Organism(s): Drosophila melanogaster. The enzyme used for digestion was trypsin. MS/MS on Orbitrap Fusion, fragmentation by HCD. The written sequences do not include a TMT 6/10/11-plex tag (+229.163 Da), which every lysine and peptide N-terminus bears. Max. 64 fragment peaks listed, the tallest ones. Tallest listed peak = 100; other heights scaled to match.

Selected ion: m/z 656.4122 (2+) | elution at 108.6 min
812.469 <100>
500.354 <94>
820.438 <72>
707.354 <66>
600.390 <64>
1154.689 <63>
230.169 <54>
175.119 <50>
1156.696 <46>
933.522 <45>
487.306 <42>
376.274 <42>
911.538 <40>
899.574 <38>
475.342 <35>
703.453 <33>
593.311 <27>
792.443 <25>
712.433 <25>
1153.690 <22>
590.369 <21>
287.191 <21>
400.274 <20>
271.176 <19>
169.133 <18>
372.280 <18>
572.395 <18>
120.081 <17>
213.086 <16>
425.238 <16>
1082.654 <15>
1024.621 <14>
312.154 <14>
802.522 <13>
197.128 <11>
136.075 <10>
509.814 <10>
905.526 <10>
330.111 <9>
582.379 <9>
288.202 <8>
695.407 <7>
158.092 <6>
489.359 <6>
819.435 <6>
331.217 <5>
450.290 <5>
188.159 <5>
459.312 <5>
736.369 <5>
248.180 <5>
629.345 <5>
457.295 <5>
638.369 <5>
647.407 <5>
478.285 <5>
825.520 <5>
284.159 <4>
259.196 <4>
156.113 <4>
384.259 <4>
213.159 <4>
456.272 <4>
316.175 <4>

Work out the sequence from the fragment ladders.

Precursor m/z 656.4122 at 2+ works out to 1310.810 Da neutral mass.

y-ion ladder, read starting at the C-terminus, from H2O plus a proton (19.018):
y1 175.119: +156.101 = R
y2 288.202: +113.083 = L/I
y4 500.354: +212.152 = possibly L/I + V (order not shown)
y6 712.433: +212.079 = possibly D + P (order not shown)
y7 825.520: +113.087 = L/I
The gap from the last y ion to the whole peptide (MH+) is 486.30, which corresponds to possibly A + W, or R + T, after taking off the terminal +229.16 (order not shown)

Here is the b series, read from the N-terminus and starting from a proton (1.007):
b1 287.191: +286.184 = G with the terminal +229.16
b2 400.274: +113.083 = L/I
b3 487.306: +87.032 = S
b4 600.390: +113.084 = L/I
b6 812.469: +212.079 = possibly D + P (order not shown)
b7 911.538: +99.069 = V
b8 1024.621: +113.083 = L/I
Beyond the last b ion, up to the whole peptide (MH+, less water): 269.19 = possibly L/I + R (order not shown)

So far the sequence reads GLSL[212.079]VLLR, with masses in place of the unread parts. Leu and Ile weigh the same, so both are written L.

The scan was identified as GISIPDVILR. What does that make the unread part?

212.079 Da is PD, whose residues add up to 212.080.
The peptide's calculated mass is 1310.812 Da.

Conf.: confident, 99%
Fragment annotation:
* 158.092 = y1-NH3
* 175.119 = y1
* 230.169 = cleaved tag
* 259.196 = a1
* 271.176 = y2-NH3
* 287.191 = b1
* 288.202 = y2
* 312.154 = internal-PDV
* 372.280 = a2
* 384.259 = y3-NH3
* 400.274 = b2
* 425.238 = internal-IPDV
* 459.312 = a3
* 487.306 = b3
* 500.354 = y4
* 572.395 = a4
* 582.379 = b4-H2O
* 600.390 = b4
* 647.407 = p-H2O(2+)
* 695.407 = y6-NH3
* 712.433 = y6
* 812.469 = b6
* 825.520 = y7
* 911.538 = b7
* 1024.621 = b8